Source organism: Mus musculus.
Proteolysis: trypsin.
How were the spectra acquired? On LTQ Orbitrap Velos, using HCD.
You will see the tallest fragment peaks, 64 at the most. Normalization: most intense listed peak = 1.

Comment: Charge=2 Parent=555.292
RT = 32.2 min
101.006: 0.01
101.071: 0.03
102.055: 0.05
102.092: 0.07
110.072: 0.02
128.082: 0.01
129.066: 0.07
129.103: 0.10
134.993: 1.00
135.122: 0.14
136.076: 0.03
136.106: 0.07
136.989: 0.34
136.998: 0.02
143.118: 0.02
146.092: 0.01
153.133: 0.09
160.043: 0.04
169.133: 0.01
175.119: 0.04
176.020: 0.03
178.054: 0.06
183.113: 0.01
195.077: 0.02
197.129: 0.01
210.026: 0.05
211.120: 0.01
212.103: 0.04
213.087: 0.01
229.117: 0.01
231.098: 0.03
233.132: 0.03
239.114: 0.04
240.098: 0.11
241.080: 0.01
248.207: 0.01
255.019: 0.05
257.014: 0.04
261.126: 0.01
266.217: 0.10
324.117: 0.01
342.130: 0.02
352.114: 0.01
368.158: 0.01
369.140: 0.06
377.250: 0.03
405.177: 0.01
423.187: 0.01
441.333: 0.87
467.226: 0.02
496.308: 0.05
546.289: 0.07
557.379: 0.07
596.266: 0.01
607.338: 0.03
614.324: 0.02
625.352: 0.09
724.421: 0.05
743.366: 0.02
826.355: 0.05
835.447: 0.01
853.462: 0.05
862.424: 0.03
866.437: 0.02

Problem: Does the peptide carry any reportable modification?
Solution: Yes, it has a heavy SILAC label on K9.

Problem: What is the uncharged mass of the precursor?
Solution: 1108.569 Da, from (m/z − 1.00728) × 2.

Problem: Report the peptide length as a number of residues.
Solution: Residue count: 9.

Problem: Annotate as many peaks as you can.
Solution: y1 153.133, y2 266.217, y4 496.308, y5 625.352, y6 724.421, y7 853.462, y1-H2O 135.122, y1-NH3 136.106, y2-H2O 248.207, y3-H2O 377.250, y5-H2O 607.338, y7-H2O 835.447, b2-H2O 239.114, b2-NH3 240.098, b3-H2O 368.158, b3-NH3 369.140, b4-H2O 467.226, b5-H2O 596.266, b7-H2O 826.355, a1 101.071, precursor-H2O^2 546.289, Imm-E 102.055

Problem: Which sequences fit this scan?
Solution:
1) QQEVETELK(+6.02), 0.99

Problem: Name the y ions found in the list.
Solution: y1, y2, y4, y5, y6 and y7.